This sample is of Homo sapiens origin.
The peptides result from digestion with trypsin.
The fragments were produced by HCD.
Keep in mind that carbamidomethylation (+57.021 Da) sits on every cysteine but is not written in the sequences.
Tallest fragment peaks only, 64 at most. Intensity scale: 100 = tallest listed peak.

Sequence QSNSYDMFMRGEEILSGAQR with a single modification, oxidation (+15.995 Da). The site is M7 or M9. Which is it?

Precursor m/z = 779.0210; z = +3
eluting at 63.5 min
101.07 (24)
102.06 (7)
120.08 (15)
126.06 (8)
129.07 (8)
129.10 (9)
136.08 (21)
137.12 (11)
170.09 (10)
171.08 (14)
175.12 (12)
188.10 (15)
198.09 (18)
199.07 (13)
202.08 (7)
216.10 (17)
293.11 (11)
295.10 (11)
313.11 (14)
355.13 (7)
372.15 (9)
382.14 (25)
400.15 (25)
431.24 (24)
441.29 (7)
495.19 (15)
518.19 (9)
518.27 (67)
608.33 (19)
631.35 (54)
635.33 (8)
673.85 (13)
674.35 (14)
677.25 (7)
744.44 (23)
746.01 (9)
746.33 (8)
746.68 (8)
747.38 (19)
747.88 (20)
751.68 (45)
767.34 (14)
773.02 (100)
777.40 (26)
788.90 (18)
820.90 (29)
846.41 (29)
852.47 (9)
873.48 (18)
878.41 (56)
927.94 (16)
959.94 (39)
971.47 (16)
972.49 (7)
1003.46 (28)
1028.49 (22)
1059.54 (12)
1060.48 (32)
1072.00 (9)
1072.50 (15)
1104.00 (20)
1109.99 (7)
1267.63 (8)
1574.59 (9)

The ion evidence from y_12++ at 673.85 and y_13++ at 747.38 matches a modified M7 and not a modification on M9. The residue carrying it is M7: QSNSYDM[+15.9949]FMRGEEILSGAQR.

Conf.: confident, 99%
Fragment annotation:
101.07,a_1
102.06,imm(E)
120.08,imm(F)
129.07,GA internal
136.08,imm(Y)
175.12,y_1
188.10,a_2
198.09,b_2-H2O
199.07,b_2-NH3
202.08,SN internal
216.10,b_2
313.11,b_3-NH3
400.15,b_4-NH3
431.24,y_4
518.27,y_5
608.33,y_11++
631.35,y_6
673.85,y_12++
674.35,y_12++ M+1
677.25,b_6-H2O
744.44,y_7
747.38,y_13++
747.88,y_13++ M+1
773.02,precursor-H2O+++
788.90,y_14-CH4SO++
820.90,y_14++
846.41,y_15-CH4SO++
873.48,y_8
878.41,y_15++
927.94,y_16-CH4SO++
959.94,y_16++
971.47,y_17-CH4SO++
1003.46,y_17++
1028.49,y_18-CH4SO++
1059.54,y_10
1060.48,y_18++
1072.00,y_19-CH4SO++
1072.50,y_19-CH4SO++ M+1
1104.00,y_19++
1574.59,b_13-NH3